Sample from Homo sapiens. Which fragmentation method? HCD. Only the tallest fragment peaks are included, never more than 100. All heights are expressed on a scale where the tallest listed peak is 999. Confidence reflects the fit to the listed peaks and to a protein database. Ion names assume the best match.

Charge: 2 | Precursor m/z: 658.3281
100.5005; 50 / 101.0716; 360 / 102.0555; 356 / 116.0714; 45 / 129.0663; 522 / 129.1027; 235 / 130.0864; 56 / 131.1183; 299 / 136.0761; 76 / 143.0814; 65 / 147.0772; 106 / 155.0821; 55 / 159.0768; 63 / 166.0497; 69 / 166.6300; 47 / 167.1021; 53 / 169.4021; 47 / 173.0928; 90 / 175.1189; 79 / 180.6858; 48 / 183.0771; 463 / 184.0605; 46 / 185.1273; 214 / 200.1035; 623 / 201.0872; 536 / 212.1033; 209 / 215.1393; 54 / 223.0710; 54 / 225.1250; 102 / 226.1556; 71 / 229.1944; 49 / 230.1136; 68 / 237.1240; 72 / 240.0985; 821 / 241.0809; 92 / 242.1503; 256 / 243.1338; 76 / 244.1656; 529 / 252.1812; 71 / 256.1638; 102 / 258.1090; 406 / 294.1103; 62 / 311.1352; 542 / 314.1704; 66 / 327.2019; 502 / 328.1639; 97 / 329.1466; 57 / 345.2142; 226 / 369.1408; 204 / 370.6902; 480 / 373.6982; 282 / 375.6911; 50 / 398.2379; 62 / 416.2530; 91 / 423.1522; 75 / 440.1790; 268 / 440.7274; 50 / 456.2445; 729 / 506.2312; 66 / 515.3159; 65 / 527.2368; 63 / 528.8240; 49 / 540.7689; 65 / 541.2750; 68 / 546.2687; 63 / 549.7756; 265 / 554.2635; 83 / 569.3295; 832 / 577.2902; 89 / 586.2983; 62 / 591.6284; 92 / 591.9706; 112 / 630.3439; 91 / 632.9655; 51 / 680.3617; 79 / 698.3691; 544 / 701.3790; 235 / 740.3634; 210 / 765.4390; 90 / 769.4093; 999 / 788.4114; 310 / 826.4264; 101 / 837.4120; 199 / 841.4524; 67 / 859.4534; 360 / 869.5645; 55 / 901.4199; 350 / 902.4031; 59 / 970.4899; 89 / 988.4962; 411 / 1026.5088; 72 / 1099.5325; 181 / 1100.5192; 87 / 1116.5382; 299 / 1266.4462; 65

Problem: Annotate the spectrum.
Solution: immonium Q at 101.0716; immonium E at 102.0555; y1-H2O+ at 129.1027; y1-NH3+ at 130.0864; b2-NH3+ at 183.0771; b2+ at 200.1035; int ASA-H2O at 212.1033; y2-H2O+ at 226.1556; int ASA at 230.1136; y2+ at 244.1656; b3-NH3+ at 311.1352; y3-H2O+ at 327.2019; b3+ at 328.1639; int QEA at 329.1466; y3+ at 345.2142; y4-H2O+ at 398.2379; y4+ at 416.2530; b4-NH3+ at 440.1790; y5+ at 515.3159; y11-H2O++ at 549.7756; y6+ at 630.3439; y7+ at 701.3790; y8+ at 788.4114; y9-H2O+ at 841.4524; y9+ at 859.4534; y10-H2O+ at 970.4899; y10+ at 988.4962; y11-NH3+ at 1099.5325; y11+ at 1116.5382

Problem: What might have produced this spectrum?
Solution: AQQEASADVATPK [99%]

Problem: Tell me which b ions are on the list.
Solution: b2 and b3.

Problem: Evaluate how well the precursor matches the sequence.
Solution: Theory gives m/z 658.3281; the error is then +0.1 ppm.

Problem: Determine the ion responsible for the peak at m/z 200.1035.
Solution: m/z 200.1035 corresponds to b2+, i.e. the first 2 residues (AQ), charge 1+.